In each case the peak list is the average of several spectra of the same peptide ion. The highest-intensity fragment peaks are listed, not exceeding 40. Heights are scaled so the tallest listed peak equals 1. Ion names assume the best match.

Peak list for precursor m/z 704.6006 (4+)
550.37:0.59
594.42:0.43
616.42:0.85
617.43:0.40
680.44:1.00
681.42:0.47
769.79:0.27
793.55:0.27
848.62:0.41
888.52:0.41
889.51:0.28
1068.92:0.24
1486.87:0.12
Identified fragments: 594.42 b7; 680.44 y6; 681.42 y6 iso1; 769.79 b14^2+; 793.55 y7; 888.52 b9; 889.51 b9 iso1; 1068.92 b20^2+
Likeliest peptide: HAAGTVGFFWLVNHGVAEELM[+15.9949]GGMLR
Confidence: less likely
Next best: HAAGTVGFFWLVNHGVAEELMGGM[+15.9949]LR [less likely]
These differ only in where the modification sits.

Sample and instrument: Sample origin: Zea mays. Fragmentation technique: HCD. Fragment tolerance: 0.5 m/z.